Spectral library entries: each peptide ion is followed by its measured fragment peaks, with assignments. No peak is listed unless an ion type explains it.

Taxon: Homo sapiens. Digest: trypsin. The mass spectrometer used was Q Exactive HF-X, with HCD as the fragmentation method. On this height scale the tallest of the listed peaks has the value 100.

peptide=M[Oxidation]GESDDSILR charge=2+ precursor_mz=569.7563
- 84.045 (19) immonium E-18,
- 86.097 (74) immonium L/I,
- 88.040 (10) immonium D,
- 102.055 (31) immonium E,
- 104.053 (13) immonium M,
- 112.087 (6) immonium R-17,
- 141.066 (24) b2-64,
- 158.092 (6) y1-17,
- 175.118 (66) y1,
- 177.069 (29) a2,
- 201.123 (5) internal-SI,
- 205.064 (83) b2,
- 270.108 (26) b3-64,
- 288.202 (23) y2,
- 334.106 (44) b3,
- 401.286 (12) y3,
- 488.318 (34) y4,
- 537.755 (76) p-64^2,
- 560.748 (8) p-18^2,
- 561.241 (13) p-17^2,
- 603.346 (31) y5,
- 718.371 (27) y6,
- 805.401 (100) y7,
- 934.444 (22) y8,
- 991.466 (30) y9
Probability correct: 0.99

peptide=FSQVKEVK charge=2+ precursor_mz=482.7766
- 72.081 (31) immonium V,
- 84.045 (12) immonium E-18,
- 84.081 (31) immonium K-17,
- 101.071 (34) immonium Q,
- 102.055 (13) immonium E,
- 120.081 (100) immonium F,
- 129.102 (60) y1-18,
- 130.086 (20) y1-17,
- 147.113 (40) y1,
- 207.112 (26) a2,
- 216.097 (5) internal-SQ,
- 228.170 (6) y2-18,
- 235.107 (11) b2,
- 246.181 (24) y2,
- 345.155 (5) b3-18,
- 356.719 (7) y6-18^2,
- 357.213 (14) y3-18,
- 363.162 (5) b3,
- 375.224 (6) y3,
- 409.243 (22) y7^2,
- 462.235 (3) b4,
- 473.768 (4) p-18^2,
- 474.261 (3) p-17^2,
- 503.316 (10) y4,
- 602.385 (12) y5,
- 713.417 (5) y6-17,
- 719.369 (7) b6,
- 730.442 (8) y6,
- 817.482 (13) y7
Probability correct: 0.99